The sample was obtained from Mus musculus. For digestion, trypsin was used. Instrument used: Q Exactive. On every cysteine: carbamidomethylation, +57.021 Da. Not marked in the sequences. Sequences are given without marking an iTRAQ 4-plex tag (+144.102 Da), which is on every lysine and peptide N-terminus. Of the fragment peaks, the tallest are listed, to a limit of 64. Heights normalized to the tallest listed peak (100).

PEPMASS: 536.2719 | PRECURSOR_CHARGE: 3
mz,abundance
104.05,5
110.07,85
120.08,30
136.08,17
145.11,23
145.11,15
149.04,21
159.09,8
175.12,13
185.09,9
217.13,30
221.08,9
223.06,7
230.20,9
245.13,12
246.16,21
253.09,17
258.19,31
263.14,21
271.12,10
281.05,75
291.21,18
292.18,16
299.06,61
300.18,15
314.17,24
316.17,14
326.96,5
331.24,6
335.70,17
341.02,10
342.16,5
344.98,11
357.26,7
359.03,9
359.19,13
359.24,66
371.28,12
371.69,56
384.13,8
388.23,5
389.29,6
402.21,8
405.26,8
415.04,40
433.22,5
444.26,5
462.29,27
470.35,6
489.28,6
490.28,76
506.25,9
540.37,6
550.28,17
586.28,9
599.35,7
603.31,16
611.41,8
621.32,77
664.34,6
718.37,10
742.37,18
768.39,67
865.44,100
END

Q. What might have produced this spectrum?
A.
#1 TIMHDPFAMRPF, probability 99%

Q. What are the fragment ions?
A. 104.05: imm(M), 110.07: imm(H), 120.08: imm(F), 145.11: tag ion, 245.13: y2-H2O, 246.16: b1, 253.09: int. HD, 263.14: y2, 314.17: b4 2+, 316.17: int. PFA, 331.24: a2, 359.19: int. AMR, 359.24: b2, 371.69: b5 2+, 384.13: int. MHD, 402.21: y3-NH3, 433.22: y7 2+, 462.29: a3, 490.28: b3, 506.25: int. FAMR, 550.28: y4, 603.31: int. PFAMR, 621.32: y5, 742.37: b5, 768.39: y6, 865.44: y7